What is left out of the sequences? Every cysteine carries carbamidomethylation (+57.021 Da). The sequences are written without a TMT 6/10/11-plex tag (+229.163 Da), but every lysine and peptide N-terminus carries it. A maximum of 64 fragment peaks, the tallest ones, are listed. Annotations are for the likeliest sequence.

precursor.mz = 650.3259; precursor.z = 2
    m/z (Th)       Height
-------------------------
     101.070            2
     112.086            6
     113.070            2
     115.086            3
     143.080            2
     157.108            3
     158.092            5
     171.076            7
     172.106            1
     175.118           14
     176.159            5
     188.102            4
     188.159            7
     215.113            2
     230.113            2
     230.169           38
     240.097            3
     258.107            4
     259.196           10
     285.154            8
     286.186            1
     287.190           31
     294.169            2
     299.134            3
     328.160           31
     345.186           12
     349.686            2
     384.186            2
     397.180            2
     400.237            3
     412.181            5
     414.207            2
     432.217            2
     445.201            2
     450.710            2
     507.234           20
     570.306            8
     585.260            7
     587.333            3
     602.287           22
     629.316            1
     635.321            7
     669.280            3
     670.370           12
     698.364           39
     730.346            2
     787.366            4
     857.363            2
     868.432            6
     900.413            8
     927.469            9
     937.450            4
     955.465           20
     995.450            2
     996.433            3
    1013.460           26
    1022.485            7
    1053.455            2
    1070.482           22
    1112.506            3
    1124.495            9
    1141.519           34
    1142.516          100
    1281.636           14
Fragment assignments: 175.118 y1 +R, 345.186 y3 +P[+15.9949]G, 432.217 y4 +S, 602.287 y6 +P[+15.9949]G, 730.346 y7 +Q, 787.366 y8 +G, 900.413 y9 +P[+15.9949], 450.710 y9^2+, 1013.460 y10 +P[+15.9949], 507.234 y10^2+, 287.190 b1 +G, 400.237 b2 +P[+15.9949], 570.306 b4 +P[+15.9949]G, 698.364 b5 +Q, 868.432 b7 +P[+15.9949]G, 955.465 b8 +S, 157.108 y1-18, 158.092 y1-17, 215.113 y2-17, 328.160 y3-17, 414.207 y4-18, 585.260 y6-17, 995.450 y10-18, 996.433 y10-17, 937.450 b8-18, 259.196 a1, 670.370 a5, 927.469 a8, 143.080 P[+15.9949]G-28 internal, 171.076 P[+15.9949]G internal, 240.097 P[+15.9949]GS-18 internal, 258.107 P[+15.9949]GS internal, 299.134 P[+15.9949]GQ internal, 412.181 P[+15.9949]P[+15.9949]GQ internal, 101.070 imm Q, 112.086 imm R-17, 230.169 whole tag
ID: GP[+15.9949]P[+15.9949]GQP[+15.9949]GSP[+15.9949]GR (medium)

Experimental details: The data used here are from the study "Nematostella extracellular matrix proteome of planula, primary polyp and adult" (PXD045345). The sample was taken from Nematostella vectensis. Recorded for this sample: material: decellularized mesoglea (extracellular matrix). Proteolysis was carried out with trypsin. Mass spectrometer: Q Exactive.